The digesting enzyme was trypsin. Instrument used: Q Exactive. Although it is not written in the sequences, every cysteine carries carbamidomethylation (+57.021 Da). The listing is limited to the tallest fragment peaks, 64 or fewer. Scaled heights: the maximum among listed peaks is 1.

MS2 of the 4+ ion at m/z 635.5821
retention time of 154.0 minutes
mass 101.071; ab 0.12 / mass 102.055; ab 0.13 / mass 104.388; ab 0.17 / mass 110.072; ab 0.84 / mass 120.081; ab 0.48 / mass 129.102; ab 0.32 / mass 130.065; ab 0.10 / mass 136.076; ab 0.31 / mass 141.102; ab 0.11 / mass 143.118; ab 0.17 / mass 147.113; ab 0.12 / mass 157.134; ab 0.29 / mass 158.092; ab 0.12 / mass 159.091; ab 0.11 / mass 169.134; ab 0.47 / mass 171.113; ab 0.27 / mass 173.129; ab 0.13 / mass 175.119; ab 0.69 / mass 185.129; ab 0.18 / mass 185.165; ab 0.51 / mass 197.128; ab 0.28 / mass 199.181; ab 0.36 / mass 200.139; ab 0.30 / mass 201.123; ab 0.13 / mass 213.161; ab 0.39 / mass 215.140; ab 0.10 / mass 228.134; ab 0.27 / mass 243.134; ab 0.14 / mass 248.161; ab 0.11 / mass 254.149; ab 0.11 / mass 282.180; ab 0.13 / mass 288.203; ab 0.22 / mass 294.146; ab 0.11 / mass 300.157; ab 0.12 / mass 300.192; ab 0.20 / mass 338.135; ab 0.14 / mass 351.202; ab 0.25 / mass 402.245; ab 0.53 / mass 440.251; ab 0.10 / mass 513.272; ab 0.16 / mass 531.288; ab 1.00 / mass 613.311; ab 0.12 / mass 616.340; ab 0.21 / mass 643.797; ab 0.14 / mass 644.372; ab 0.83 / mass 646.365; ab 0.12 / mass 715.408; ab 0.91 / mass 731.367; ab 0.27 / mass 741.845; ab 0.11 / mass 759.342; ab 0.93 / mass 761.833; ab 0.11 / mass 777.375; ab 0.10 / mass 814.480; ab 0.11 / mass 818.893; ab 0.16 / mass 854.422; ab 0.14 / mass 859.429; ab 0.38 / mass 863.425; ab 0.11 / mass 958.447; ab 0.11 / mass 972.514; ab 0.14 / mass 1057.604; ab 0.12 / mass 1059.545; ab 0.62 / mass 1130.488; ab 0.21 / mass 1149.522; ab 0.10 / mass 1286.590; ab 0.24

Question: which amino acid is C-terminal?
R (arginine).

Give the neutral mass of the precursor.
Multiplying (m/z − 1.00728) by 4 gives a neutral mass of 2538.299 Da.

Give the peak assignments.
175.119 = y1; 288.203 = y2; 402.245 = y3; 531.288 = y4; 644.372 = y5; 715.408 = y6; 814.480 = y7; 1057.604 = y10; 171.113 = b2; 613.311 = b6; 1149.522 = b12; 1286.590 = b13; 643.797 = b13 2+; 777.375 = b16 2+; 863.425 = b18 2+; 158.092 = y1-NH3; 513.272 = y4-H2O; 254.149 = b3-H2O; 818.893 = b17-H2O 2+; 854.422 = b18-H2O 2+; 143.118 = a2; 157.134 = int(AL-CO); 169.134 = int(PV-CO); 185.129 = int(AL); 197.128 = int(PV); 200.139 = int(NL-CO); 215.140 = int(LE-CO); 228.134 = int(NL); 243.134 = int(LE); 440.251 = int(PVATA); 102.055 = imm. E; 110.072 = imm. H; 120.081 = imm. F; 136.076 = imm. Y

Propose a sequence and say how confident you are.
LGTFGHGYTASGHPVATAVALENLR
P(correct): 99%
Runners-up: none